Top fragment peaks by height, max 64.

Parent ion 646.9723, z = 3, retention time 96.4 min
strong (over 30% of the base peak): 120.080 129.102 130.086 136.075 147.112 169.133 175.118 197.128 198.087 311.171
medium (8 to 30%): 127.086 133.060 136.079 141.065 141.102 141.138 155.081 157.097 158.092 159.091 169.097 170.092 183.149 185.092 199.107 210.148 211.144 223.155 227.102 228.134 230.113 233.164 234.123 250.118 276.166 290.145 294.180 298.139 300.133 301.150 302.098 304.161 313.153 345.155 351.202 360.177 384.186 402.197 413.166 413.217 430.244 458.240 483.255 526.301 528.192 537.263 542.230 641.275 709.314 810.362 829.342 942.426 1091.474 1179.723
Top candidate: [Delta:H(2)C(2)]-IGNFLNYGSHTGDADGFK (strong, 90%)
PTMs: an acetaldehyde adduct on the N-terminus | Calculated mass: 1937.8908 Da | Mass error: +2.2 ppm | Share of listed intensity explained: 49% | Protein: Inverted formin-2 (INF2, Q27J81) | Position in protein: 764-781 | Order not fixed by the main ion series: I1-G2, L5-Y7, G8-H10, G12-D13, A14-D15
Peak labels:
120.080	imm. F
136.075	imm. Y
197.128	b2
147.112	y1
129.102	y1-H2O
311.171	b3
169.133	a2
130.086	y1-NH3
351.202	y3
810.362	y8
294.180	y2
1091.474	y11
228.134	int(LN)
709.314	y7
430.244	a4
458.240	b4
537.263	y5
302.098	int(DAD)

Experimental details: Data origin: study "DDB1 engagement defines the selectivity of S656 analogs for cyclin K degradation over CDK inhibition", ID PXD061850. Sample: Homo sapiens. Sample conditions: strain: OCI-AML5; material: cells. Proteins were proteolysed with trypsin. Spectra were acquired by HCD fragmentation; the instrument was Q Exactive HF.